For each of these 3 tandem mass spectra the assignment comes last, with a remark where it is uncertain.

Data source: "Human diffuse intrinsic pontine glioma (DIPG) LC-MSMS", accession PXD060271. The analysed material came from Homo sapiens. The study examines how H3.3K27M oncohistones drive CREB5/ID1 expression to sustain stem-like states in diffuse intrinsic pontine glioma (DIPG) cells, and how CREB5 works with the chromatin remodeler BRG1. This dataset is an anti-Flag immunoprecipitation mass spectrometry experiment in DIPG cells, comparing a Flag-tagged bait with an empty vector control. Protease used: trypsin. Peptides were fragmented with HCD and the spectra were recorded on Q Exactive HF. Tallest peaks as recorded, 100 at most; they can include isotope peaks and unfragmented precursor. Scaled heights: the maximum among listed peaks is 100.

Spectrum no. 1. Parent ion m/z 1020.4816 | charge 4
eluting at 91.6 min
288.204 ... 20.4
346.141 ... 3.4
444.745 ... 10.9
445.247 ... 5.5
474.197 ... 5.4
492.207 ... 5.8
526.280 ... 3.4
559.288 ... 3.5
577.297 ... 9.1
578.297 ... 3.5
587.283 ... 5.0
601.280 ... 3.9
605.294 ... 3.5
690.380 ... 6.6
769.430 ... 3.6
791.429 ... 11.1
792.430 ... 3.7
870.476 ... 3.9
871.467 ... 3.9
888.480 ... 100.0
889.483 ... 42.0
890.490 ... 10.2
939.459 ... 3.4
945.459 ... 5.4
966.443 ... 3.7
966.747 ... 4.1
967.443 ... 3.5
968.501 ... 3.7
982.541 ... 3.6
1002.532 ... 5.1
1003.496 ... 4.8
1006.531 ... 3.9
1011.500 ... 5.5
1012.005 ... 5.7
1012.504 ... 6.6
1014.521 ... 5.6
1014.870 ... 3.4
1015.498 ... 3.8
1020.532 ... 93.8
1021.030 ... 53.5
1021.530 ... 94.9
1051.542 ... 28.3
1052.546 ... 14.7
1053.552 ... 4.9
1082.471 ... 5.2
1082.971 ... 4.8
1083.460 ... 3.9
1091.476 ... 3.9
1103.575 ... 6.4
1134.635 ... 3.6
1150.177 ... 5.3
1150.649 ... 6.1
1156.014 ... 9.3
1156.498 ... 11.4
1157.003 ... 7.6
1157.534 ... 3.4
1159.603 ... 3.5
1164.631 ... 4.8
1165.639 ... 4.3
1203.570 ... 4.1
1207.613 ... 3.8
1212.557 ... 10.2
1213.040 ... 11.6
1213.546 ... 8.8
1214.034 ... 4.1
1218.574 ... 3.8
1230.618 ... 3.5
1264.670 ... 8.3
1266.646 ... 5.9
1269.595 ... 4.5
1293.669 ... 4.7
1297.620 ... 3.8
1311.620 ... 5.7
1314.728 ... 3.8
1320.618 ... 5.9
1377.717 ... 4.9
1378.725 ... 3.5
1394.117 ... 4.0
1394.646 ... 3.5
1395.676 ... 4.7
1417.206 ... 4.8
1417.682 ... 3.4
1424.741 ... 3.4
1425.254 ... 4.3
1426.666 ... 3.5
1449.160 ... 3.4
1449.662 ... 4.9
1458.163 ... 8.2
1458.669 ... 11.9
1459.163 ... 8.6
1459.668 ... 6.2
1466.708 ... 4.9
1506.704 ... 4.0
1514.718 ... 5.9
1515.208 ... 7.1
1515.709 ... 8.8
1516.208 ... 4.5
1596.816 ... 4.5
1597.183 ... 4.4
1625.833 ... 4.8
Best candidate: ESFQIFLDELHEHGQLHSM[Oxidation]SSWMELYPTISSDIR (confidence 0.60) or ESFQIFLDELHEHGQLHSMSSWM[Oxidation]ELYPTISSDIR (confidence 0.30)
Positional isomers that this scan does not fully resolve.
Protein: Pre-mRNA-processing factor 40 homolog A (PRPF40A, O75400)
Identified fragments (first sequence):
288.204	y2
577.297	y5
690.380	y6
791.429	y7
888.480	y8
444.745	y8(2+)
1051.542	y9
526.280	y9(2+)
1164.631	y10
1293.669	y11
1424.741	y12
966.443	y16(2+)
492.207	b4
605.294	b5
1458.163	b24(2+)
1514.718	b25(2+)
559.288	y5-H2O
870.476	y8-H2O
871.467	y8-NH3
346.141	b3-H2O
474.197	b4-H2O
587.283	b5-H2O
1449.160	b24-H2O(2+)
445.247	y8(2+) iso1
578.297	y5 iso1
792.430	y7 iso1
889.483	y8 iso1
890.490	y8 iso2
1052.546	y9 iso1
1053.552	y9 iso2
1165.639	y10 iso1
1449.662	b24-H2O(2+) iso1
1458.669	b24(2+) iso1
1459.163	b24(2+) iso2
1459.668	b24(2+) iso3
1515.208	b25(2+) iso1
1515.709	b25(2+) iso2
1516.208	b25(2+) iso3

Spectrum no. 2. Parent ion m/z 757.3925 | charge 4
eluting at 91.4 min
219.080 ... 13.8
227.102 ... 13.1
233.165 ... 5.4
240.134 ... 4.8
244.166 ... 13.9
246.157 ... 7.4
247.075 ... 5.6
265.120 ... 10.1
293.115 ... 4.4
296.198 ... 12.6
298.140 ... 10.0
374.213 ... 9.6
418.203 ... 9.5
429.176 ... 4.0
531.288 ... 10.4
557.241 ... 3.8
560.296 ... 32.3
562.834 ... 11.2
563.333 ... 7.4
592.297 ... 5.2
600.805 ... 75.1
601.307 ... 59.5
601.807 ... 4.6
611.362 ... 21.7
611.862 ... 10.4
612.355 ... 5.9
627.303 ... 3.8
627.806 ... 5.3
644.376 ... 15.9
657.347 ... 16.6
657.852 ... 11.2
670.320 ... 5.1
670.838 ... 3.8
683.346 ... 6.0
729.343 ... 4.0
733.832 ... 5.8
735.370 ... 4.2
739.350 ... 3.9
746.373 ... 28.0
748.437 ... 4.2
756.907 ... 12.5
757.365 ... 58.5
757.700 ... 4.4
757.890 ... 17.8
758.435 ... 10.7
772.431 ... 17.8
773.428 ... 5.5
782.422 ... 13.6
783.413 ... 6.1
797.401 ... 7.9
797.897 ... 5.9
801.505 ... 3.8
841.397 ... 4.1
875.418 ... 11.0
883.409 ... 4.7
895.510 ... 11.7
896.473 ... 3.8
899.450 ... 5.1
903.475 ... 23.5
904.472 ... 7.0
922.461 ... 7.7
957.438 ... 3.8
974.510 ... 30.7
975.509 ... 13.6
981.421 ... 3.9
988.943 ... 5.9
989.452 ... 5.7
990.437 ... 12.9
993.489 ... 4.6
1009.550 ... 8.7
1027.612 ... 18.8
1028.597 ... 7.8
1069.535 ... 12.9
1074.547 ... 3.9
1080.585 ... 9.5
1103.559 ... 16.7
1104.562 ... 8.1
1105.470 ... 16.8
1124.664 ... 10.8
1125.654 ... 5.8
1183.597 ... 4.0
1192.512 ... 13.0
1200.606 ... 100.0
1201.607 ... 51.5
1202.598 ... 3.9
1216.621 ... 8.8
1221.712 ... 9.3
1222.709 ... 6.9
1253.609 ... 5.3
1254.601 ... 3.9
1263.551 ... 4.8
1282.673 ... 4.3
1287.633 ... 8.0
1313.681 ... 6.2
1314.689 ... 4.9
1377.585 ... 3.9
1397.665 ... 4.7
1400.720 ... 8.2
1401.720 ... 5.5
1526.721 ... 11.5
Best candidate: DMSPLSETEMALGKDVTPPPETEVVLIK (confidence 0.60) or none of these (confidence 0.40)
Identified fragments:
801.505	y7
1027.612	y9
1124.664	y10
562.834	y10(2+)
1221.712	y11
611.362	y11(2+)
612.355	y17(3+)
247.075	b2
1192.512	b11
219.080	a2
563.333	y10(2+) iso1
611.862	y11(2+) iso1
1222.709	y11 iso1

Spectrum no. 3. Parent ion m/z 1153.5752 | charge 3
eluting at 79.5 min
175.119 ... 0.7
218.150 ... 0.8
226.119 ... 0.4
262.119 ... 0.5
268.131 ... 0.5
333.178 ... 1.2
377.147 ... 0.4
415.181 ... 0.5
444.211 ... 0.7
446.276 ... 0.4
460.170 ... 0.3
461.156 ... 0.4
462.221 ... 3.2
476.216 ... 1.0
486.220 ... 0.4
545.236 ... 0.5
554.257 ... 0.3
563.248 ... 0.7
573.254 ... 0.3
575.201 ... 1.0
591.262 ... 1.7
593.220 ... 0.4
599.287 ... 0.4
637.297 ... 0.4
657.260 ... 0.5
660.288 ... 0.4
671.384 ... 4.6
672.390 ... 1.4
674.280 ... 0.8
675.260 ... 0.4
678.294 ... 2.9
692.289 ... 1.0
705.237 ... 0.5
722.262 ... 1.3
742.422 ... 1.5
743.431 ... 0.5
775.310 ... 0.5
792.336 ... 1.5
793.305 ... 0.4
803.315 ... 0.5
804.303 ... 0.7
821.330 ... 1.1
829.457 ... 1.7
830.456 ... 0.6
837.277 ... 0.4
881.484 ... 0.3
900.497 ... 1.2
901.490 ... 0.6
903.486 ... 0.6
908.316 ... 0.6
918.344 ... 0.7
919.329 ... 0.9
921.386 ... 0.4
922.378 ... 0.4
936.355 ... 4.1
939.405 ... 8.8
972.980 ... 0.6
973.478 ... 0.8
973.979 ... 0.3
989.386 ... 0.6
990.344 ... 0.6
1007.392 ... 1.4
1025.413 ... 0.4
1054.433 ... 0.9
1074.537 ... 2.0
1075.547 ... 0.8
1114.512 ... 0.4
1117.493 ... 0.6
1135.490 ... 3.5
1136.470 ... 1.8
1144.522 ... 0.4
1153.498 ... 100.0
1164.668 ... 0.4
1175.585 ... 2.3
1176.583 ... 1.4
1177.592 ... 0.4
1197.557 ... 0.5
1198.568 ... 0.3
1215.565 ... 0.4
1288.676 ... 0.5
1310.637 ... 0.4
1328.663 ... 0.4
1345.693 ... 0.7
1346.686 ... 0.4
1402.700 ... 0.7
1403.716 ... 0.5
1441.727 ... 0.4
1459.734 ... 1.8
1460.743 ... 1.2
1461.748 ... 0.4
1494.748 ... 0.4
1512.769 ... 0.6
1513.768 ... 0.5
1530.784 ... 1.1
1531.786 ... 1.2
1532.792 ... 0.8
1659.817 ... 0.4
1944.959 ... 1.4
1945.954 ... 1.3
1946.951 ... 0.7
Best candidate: unassigned